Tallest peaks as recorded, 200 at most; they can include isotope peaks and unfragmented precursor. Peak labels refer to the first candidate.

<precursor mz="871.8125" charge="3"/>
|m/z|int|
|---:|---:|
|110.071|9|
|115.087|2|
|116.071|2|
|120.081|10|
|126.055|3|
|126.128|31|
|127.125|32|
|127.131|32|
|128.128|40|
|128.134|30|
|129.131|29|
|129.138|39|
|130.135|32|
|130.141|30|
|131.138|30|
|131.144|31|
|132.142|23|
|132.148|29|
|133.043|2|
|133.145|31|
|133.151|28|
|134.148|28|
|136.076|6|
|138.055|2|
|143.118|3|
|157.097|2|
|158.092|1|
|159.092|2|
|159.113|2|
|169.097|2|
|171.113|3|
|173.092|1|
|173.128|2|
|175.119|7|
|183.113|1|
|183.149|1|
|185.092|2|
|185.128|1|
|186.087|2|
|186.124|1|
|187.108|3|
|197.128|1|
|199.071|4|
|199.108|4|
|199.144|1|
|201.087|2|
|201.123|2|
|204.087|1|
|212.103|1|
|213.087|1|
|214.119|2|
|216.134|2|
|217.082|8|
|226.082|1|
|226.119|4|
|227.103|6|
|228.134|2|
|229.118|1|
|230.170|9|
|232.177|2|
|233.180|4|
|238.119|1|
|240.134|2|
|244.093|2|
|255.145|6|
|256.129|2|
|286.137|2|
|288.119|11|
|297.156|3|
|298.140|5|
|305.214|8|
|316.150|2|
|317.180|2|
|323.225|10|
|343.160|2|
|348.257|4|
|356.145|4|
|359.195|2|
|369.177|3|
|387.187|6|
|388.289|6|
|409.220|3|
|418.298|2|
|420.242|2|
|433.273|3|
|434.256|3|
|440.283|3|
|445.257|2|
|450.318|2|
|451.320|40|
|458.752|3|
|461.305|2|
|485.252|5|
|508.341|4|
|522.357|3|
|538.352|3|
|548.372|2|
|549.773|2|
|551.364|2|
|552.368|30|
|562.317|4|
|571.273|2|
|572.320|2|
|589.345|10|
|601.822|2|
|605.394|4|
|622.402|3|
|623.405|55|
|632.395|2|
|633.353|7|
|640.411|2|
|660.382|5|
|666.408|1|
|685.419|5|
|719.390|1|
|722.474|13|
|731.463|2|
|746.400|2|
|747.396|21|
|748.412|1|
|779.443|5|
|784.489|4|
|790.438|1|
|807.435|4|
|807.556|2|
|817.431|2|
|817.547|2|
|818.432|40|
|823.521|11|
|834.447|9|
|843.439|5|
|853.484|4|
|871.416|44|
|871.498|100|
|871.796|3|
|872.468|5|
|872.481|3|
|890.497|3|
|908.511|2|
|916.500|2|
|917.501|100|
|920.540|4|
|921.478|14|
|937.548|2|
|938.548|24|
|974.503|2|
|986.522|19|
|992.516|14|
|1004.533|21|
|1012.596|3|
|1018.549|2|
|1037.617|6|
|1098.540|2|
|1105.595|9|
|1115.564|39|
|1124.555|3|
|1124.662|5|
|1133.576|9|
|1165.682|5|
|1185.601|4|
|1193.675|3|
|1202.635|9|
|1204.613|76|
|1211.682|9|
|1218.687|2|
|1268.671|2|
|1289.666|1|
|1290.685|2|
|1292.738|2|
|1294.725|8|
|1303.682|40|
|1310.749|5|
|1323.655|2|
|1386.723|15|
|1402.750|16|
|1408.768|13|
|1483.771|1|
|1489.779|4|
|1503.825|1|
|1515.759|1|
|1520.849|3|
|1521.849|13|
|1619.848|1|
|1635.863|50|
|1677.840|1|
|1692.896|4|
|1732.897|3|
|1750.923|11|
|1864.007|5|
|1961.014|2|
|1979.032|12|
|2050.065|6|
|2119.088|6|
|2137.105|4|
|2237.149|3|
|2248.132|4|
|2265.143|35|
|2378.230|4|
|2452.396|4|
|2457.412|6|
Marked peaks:
y1	451.32
y2	552.37
y3	623.41
y4	722.47
y5	823.52
y6	938.55
y7	1037.62
y9	1211.68
y10	1310.75
b1	434.26
b2	562.32
b3	633.35
b4	747.40
b5	818.43
b6	917.50
b7	1004.53
b8	1133.58
b9	1204.61
b10	1303.68
b11	1402.75
b12	1489.78
y3-H2O	605.39
y6-H2O	920.54
y9-H2O	1193.68
y10-H2O	1292.74
b7-H2O	986.52
b8-H2O	1115.56
a5	790.44
AV-CO internal	143.12
AN-CO internal	158.09
VS-CO internal	159.11
VS-H2O internal	169.10
AV internal	171.11
AT internal	173.09
TV-CO internal	173.13
TV-H2O internal	183.11
AN internal	186.09
VS internal	187.11
SE-H2O internal	199.07
VV internal	199.14
EA internal	201.09
TV internal	201.12
SE internal	217.08
SEA internal	288.12
VSE-H2O internal	298.14
VSE internal	316.15
AVSE internal	387.19
whole tag	305.21
reporter	126.13
reporter	127.13
reporter	127.13
reporter	128.13
reporter	128.13
reporter	129.13
reporter	129.14
reporter	130.14
reporter	130.14
reporter	131.14
reporter	131.14
reporter	132.14
reporter	132.15
reporter	133.15
reporter	133.15
reporter	134.15
Candidate: (tmtpro)-EQANAVSEAVVSSVN(deam)TVATK(tmtpro)
ID confidence: 99%
Formula: C99[13C]14H191N25[15N]4O40 | Theoretical neutral mass: 2612.4154 Da | Precursor mass error: +0.1 ppm | Share of listed intensity explained: 62% | Bond coverage: 19 of 19 | Protein: Gamma-synuclein (Sncg, Q63544) | Residues: 61-80 | Order not fixed by the main ion series: none

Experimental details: Taxon: Rattus norvegicus. Recorded for this sample: material: hippocampus; time: young adult (8 weeks old at start); tmt mix: ethanol gavage and water gavage rats; fraction: 21. Protease: trypsin. Data were collected on Q Exactive HF.